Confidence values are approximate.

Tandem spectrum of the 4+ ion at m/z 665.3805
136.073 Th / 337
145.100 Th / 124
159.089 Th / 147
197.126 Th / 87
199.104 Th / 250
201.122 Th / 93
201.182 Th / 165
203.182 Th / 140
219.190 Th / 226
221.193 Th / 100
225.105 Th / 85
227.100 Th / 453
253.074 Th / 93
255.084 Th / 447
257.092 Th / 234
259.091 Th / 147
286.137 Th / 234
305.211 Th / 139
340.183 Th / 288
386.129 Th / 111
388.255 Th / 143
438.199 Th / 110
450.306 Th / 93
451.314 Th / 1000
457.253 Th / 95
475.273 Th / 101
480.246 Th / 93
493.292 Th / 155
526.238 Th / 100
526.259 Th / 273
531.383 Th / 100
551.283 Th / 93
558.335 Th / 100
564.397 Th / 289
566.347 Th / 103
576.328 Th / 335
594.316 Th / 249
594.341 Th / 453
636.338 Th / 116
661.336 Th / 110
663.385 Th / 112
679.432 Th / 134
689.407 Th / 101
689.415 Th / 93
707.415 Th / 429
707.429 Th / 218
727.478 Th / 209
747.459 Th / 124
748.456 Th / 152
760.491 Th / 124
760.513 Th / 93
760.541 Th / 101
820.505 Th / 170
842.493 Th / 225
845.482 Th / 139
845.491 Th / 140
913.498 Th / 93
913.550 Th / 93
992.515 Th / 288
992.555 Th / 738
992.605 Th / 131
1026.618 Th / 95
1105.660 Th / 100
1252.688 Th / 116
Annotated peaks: [(451.314, "y1 +K(itraq8)"), (564.397, "y2 +I"), (727.478, "y3 +Y"), (842.493, "y4 +D"), (1026.618, "y6 +LA"), (1252.688, "y8 +PE"), (493.292, "b2 +(itraq8)-TS"), (594.341, "b3 +T"), (707.429, "b4 +I"), (820.505, "b5 +L"), (992.555, "b7 +GD"), (1105.660, "b8 +I"), (475.273, "b2-H2O"), (576.328, "b3-H2O"), (689.415, "b4-H2O"), (566.347, "a3"), (679.432, "a4"), (286.137, "LGD internal"), (136.073, "immonium Y"), (305.211, "tag ion")]
Peptide call: (itraq8)-TSTILGDITSIPELADYIK(itraq8) [very high]
Modified residues: an iTRAQ 8-plex tag on the N-terminus and an iTRAQ 8-plex tag on K19
Theoretical neutral mass: 2657.4989 Da
Backbone bonds with an ion: 12 of 18
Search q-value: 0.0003
Protein match: PH domain-containing protein (FERMT2, A0ABI7WSG6)
Species: Felis catus
Precursor neutral mass: 2657.493 Da
Stretches of unproven order: T1-S2, G6-D7, T9-I11, P12-E13, L14-A15

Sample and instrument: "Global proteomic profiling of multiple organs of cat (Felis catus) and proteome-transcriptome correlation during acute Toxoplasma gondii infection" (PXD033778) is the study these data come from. Taxon: Felis catus. The sample: time: 7 days post-infection. The peptides come from proteins digested with trypsin. Instrument = TripleTOF 5600.